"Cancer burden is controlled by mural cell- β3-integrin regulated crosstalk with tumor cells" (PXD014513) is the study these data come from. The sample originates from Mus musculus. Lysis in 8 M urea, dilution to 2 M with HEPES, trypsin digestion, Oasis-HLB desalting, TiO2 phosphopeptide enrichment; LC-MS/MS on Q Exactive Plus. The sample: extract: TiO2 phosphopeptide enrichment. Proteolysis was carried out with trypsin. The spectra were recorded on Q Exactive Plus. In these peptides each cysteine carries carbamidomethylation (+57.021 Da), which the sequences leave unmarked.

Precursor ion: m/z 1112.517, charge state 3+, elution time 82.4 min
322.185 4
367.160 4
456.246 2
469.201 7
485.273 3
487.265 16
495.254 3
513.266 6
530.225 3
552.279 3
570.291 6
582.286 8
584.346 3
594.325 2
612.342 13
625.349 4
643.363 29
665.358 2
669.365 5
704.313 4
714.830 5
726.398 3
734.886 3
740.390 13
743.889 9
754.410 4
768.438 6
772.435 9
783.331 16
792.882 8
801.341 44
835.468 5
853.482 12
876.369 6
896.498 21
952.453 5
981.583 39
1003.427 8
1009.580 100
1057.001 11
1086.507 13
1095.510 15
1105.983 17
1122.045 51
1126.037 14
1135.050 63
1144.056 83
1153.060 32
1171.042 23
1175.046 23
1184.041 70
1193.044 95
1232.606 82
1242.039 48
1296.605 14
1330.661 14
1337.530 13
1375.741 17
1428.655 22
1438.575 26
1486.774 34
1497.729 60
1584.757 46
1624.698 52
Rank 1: RVALGDGVQLPPGDYSTT[Phospho]PGGTLFSTT[Phospho]PGGTR
ID confidence: 20%
Also possible: RVALGDGVQLPPGDYS[Phospho]TTPGGTLFSTT[Phospho]PGGTR 15%; RVALGDGVQLPPGDYSTT[Phospho]PGGTLFS[Phospho]TTPGGTR 15%; RVALGDGVQLPPGDYS[Phospho]TTPGGTLFS[Phospho]TTPGGTR 10%
Neutral mass: 3334.529 Da
Labelled peaks (best match):
322.185 4 none
367.160 4 none
456.246 2 none
469.201 7 none
485.273 3 none
487.265 16 y5
495.254 3 none
513.266 6 none
530.225 3 none
552.279 3 none
570.291 6 none
582.286 8 none
584.346 3 none
594.325 2 none
612.342 13 b6
625.349 4 none
643.363 29 none
665.358 2 none
669.365 5 b7
704.313 4 none
714.830 5 y14^2
726.398 3 none
734.886 3 none
740.390 13 none
743.889 9 none
754.410 4 none
768.438 6 b8
772.435 9 none
783.331 16 none
792.882 8 none
801.341 44 none
835.468 5 none
853.482 12 none
876.369 6 none
896.498 21 b9
952.453 5 none
981.583 39 a10
1003.427 8 y9
1009.580 100 b10
1057.001 11 none
1086.507 13 none
1095.510 15 none
1105.983 17 none
1122.045 51 none
1126.037 14 none
1135.050 63 none
1144.056 83 none
1153.060 32 none
1171.042 23 none
1175.046 23 none
1184.041 70 none
1193.044 95 none
1232.606 82 none
1242.039 48 none
1296.605 14 none
1330.661 14 none
1337.530 13 none
1375.741 17 b14
1428.655 22 y14
1438.575 26 none
1486.774 34 none
1497.729 60 none
1584.757 46 none
1624.698 52 none